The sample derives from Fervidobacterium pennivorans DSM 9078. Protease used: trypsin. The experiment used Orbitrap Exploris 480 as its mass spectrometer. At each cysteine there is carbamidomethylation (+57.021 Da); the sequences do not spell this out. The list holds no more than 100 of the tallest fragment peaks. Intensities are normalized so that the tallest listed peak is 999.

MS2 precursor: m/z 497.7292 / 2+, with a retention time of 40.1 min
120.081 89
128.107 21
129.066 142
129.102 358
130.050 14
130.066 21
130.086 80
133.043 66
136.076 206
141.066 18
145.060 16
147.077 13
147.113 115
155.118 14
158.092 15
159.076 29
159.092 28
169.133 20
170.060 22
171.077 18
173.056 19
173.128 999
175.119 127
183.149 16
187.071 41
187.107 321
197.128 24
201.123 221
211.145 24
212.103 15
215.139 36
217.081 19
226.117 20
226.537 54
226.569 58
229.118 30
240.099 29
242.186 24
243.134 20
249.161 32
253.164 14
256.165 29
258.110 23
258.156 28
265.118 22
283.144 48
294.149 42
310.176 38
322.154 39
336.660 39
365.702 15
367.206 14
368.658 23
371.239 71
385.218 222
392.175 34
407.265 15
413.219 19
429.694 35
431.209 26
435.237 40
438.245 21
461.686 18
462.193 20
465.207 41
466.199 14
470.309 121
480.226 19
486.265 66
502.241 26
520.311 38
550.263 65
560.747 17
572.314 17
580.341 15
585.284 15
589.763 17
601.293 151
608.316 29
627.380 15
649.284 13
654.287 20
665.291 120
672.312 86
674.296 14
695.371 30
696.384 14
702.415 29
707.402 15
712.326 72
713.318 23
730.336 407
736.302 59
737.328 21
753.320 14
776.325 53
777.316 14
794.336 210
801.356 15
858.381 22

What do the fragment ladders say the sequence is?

For precursor m/z 497.7292 and charge 2+: neutral mass 993.444 Da.

y series | from C-terminus | start H2O + H+ (19.018):
y1 175.119: +156.101 = R
y2 322.154: +147.035 = M(+15.99)
y3 435.237: +113.083 = L/I
y4 550.263: +115.026 = D
y5 665.291: +115.028 = D
y6 794.336: +129.045 = E
Going from the last y ion to the whole peptide (MH+): 200.12 = a mass that would fit L/I + S, or T + V

What the steps support is <200.12>EDDLM[+15.9949]R; they leave the rest open. Mass does not tell L from I, so L stands for either.

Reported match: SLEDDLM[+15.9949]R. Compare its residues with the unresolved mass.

200.12 Da is SL, whose residues add up to 200.116.
The peptide's calculated mass is 993.444 Da.

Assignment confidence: 0.99
Labelled peaks: 173.128 a2; 730.336 y6-64; 201.123 b2; 794.336 y6; 601.293 y5-64; 175.119 y1; 665.291 y5; 371.239 y3-64; 486.265 y4-64; 550.263 y4; 776.325 y6-18; 435.237 y3; 322.154 y2; 258.156 y2-64; 158.092 y1-17